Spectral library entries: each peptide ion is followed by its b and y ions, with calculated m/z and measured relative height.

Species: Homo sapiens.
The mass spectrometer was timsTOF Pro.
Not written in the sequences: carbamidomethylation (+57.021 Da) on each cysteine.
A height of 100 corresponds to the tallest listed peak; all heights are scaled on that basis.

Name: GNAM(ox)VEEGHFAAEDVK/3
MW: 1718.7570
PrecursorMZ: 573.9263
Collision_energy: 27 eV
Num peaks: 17
246.181 59 y2
361.208 45 y3
390.144 35 b4
487.241 51 y9^2+
490.251 44 y4
551.762 90 y10^2+
561.288 34 y5
616.283 74 y11^2+
632.325 55 y6
665.817 100 y12^2+
739.335 44 y13^2+
774.854 64 y14^2+
779.393 37 y7
916.452 45 y8
973.474 38 y9
1102.516 20 y10
1231.559 55 y11

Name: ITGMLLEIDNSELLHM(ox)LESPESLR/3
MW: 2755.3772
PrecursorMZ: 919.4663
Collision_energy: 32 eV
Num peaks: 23
272.160 39 b3
403.201 26 b4
516.285 77 b5
601.330 24 y5
607.795 6 y10^2+
629.369 34 b6
688.362 58 y6
758.412 28 b7
817.405 22 y7
828.917 52 y14^2+
840.437 47 b15^2+
871.496 20 b8
885.938 39 y15^2+
913.955 9 b16^2+
930.489 19 y8
943.452 100 y16^2+
970.497 49 b17^2+
986.523 30 b9
999.994 30 y17^2+
1064.515 55 y18^2+
1078.534 41 b19^2+
1100.566 38 b10
1121.057 55 y19^2+

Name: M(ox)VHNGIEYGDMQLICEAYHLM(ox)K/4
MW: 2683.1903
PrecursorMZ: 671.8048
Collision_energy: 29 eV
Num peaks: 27
278.121 83 b5^2+
384.170 62 b3
399.184 67 b7^2+
498.213 65 b4
509.227 70 b9^2+
544.291 38 y4
555.234 27 b5
566.740 68 b10^2+
590.778 47 y9^2+
632.260 82 b11^2+
647.320 100 y10^2+
668.318 23 b6
696.290 48 b12^2+
707.354 38 y5
711.349 59 y11^2+
778.392 34 y6
797.361 55 b7
834.383 89 y13^2+
862.894 55 y14^2+
907.434 29 y7
944.426 41 y15^2+
960.424 35 b8
1008.947 55 y16^2+
1067.465 67 y8
1132.473 21 b10
1180.549 21 y9
1293.633 43 y10